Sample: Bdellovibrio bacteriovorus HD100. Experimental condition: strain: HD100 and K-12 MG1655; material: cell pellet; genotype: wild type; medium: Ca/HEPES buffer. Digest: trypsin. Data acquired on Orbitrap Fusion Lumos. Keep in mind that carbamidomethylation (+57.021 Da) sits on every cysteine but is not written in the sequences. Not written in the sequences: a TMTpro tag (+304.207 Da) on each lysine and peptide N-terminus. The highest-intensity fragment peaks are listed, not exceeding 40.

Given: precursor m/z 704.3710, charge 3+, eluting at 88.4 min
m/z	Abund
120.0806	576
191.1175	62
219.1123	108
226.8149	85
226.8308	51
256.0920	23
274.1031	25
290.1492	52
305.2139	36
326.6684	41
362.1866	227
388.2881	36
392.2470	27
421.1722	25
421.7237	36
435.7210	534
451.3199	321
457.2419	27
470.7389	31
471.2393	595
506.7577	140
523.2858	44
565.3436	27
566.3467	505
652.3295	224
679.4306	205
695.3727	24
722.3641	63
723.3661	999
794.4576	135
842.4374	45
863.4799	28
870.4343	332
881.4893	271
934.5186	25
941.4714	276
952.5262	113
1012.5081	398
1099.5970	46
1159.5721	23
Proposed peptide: SMEAFAAFASDLDK [almost certain, 99%]
Theoretical neutral mass: 2110.0902 Da
Matched intensity: 72%
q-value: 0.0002
Taxon: Bdellovibrio bacteriovorus
Measured neutral mass: 2110.091 Da
Order taken from the database: none
Peak annotations: 120.0806 is immonium F | 191.1175 is AF-CO internal | 219.1123 is AF internal | 256.0920 is ASD-H2O internal | 274.1031 is ASD internal | 290.1492 is AFA internal | 305.2139 is whole tag | 392.2470 is b1 | 421.1722 is FASD internal | 451.3199 is y1 | 523.2858 is b2 | 566.3467 is y2 | 652.3295 is b3 | 679.4306 is y3 | 695.3727 is a4 | 723.3661 is b4 | 794.4576 is y4 | 842.4374 is a5 | 863.4799 is y5-H2O | 870.4343 is b5 | 881.4893 is y5 | 934.5186 is y6-H2O | 941.4714 is b6 | 952.5262 is y6 | 1012.5081 is b7 | 1099.5970 is y7 | 1159.5721 is b8